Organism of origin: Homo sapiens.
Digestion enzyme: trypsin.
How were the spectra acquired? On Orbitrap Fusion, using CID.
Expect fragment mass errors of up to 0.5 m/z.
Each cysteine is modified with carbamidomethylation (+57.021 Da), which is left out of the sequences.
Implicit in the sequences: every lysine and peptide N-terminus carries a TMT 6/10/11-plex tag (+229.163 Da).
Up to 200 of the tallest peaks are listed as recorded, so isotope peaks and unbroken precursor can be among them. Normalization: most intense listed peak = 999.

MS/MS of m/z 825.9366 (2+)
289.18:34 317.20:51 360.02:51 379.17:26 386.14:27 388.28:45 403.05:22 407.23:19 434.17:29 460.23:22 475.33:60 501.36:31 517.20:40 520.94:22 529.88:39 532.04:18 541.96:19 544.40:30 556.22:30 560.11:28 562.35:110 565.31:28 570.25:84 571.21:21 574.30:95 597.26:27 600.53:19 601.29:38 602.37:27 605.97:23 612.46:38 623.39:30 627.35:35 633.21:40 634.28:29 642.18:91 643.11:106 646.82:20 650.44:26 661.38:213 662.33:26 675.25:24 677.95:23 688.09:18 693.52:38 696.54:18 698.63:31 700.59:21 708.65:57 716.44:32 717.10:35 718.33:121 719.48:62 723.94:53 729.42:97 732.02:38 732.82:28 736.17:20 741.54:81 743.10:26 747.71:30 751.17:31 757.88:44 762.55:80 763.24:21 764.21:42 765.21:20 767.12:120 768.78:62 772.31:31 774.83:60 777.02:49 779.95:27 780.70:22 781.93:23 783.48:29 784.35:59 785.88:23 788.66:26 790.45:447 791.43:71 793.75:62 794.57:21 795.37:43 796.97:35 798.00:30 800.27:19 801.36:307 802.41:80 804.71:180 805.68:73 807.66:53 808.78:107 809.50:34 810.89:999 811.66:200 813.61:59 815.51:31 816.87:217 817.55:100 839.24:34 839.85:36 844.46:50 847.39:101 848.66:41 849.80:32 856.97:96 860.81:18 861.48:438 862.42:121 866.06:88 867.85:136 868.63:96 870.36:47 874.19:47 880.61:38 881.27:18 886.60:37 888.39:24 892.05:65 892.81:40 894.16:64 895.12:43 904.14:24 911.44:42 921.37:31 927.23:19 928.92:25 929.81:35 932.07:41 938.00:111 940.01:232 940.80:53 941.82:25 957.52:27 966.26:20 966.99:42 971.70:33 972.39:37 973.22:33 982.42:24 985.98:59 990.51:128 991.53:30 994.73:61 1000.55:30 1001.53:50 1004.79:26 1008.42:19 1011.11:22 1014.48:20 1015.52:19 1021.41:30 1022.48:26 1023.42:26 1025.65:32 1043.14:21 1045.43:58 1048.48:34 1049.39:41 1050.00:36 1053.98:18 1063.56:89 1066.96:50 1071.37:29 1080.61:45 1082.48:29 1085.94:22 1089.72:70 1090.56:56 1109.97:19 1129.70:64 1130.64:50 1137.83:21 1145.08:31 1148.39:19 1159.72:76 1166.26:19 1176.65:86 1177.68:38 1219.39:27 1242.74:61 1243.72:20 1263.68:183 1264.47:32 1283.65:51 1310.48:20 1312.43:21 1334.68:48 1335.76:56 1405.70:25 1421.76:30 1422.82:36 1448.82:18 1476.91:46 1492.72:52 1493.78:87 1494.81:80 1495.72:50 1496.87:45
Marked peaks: 650.44 (y6); 861.48 (y9 +GPG); 990.51 (y10 +E); 1176.65 (y12 +SV); 1263.68 (y13 +S); 1334.68 (y14 +A); 317.20 (b1 +S); 388.28 (b2 +A); 475.33 (b3 +S); 562.35 (b4 +S); 661.38 (b5 +V); 790.45 (b6 +E); 847.39 (b7 +G); 1001.53 (b9 +PG); 1242.74 (b12 +GAL); 1405.70 (b13 +Y); 844.46 (y9-NH3); 544.40 (b4-H2O); 289.18 (a1); 816.87 (precursor-H2O++); 662.33 (b5 M+1); 791.43 (b6 M+1); 862.42 (y9 M+1); 991.53 (y10 M+1); 1177.68 (y12 M+1); 1243.72 (b12 M+1)
Proposed sequence: SASSVEGPGGALYAR 99%
Molecular formula: C68[13C]4H116N19[15N]O24
Precursor mass error: +0.6 ppm
Explained intensity: 23%
Bonds covered: 10 of 14
From protein: Scavenger receptor class F member 2 (SCARF2, Q96GP6)
Taxon: Homo sapiens
Order not shown by the fragments: P8-G9, G10-L12, A14-R15